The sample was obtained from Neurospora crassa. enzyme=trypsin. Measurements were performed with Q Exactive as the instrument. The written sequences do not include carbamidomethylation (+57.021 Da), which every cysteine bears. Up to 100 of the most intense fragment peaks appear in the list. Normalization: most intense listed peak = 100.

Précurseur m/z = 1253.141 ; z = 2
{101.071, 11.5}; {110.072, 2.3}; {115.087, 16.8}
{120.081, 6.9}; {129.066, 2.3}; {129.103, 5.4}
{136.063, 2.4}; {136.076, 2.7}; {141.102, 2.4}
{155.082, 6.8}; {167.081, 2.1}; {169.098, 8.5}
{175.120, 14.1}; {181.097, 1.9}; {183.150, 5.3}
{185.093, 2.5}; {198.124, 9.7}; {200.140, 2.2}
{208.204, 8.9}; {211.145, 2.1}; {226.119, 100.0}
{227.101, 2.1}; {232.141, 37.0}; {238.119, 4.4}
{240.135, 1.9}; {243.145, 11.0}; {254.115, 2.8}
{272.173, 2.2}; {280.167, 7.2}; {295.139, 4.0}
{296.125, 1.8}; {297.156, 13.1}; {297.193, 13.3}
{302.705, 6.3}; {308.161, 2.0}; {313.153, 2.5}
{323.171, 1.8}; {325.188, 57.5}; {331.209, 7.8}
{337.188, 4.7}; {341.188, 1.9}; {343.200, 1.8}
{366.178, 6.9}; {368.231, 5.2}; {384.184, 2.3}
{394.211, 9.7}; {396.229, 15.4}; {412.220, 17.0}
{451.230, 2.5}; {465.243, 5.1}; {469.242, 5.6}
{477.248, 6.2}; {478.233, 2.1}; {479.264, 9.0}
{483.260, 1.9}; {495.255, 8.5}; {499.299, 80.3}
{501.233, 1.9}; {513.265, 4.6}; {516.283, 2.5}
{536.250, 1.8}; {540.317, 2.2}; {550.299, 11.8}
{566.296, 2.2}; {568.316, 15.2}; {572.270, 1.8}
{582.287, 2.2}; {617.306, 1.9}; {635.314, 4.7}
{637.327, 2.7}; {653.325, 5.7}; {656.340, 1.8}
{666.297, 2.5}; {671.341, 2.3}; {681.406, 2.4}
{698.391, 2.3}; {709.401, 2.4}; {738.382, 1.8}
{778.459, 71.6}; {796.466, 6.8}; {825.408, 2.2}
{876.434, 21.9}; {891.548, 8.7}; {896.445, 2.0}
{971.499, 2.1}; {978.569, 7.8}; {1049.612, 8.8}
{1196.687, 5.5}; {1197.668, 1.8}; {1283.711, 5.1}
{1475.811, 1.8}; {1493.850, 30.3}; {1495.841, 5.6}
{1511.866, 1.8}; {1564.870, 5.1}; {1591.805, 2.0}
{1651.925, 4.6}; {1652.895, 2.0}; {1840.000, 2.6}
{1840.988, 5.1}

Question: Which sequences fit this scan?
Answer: ATAPQVSTSAPLSFASLPLS[+79.9663]PAVGR
Chance of being right: 0.99

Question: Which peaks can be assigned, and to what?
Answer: 101.071 = imm Q | 120.081 = imm F | 141.102 = int AP-CO | 155.082 = b2-H2O | 169.098 = int AP | 175.120 = y1 | 183.150 = int PL-CO | 211.145 = int PL | 226.119 = b3-H2O | 232.141 = y2 | 297.156 = int APQ | 323.171 = b4-H2O | 325.188 = int PQV | 331.209 = y3 | 341.188 = b4 | 412.220 = int PQVS | 451.230 = b5-H2O | 469.242 = b5 | 499.299 = y5 | 513.265 = int PQVST | 516.283 = int PLSFA | 540.317 = a6 | 550.299 = b6-H2O | 568.316 = b6 | 637.327 = b7-H2O | 666.297 = y6 | 681.406 = y7-H3PO4 | 738.382 = b8-H2O | 778.459 = y8-H3PO4 | 825.408 = b9-H2O | 876.434 = y8 | 891.548 = y9-H3PO4 | 896.445 = b10-H2O | 971.499 = y9-H2O | 978.569 = y10-H3PO4 | 1049.612 = y11-H3PO4 | 1196.687 = y12-H3PO4 | 1283.711 = y13-H3PO4 | 1493.850 = y15-H3PO4 | 1564.870 = y16-H3PO4 | 1591.805 = y15 | 1651.925 = y17-H3PO4 | 1840.000 = b19 | 1840.988 = b19 iso1

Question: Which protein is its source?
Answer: Uncharacterized protein (NCU05646, Q7S614), residues 389 to 413.

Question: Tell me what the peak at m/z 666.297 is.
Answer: Identity of m/z 666.297: y6 - the last 6 residues (SPAVGR), charge 1+.

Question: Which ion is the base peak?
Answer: m/z 226.119 is identified as b3-H2O, representing the first 3 residues (ATA), charge 1+ after loss of water.

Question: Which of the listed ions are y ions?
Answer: y1, y2, y3, y5, y6, y8 and y15.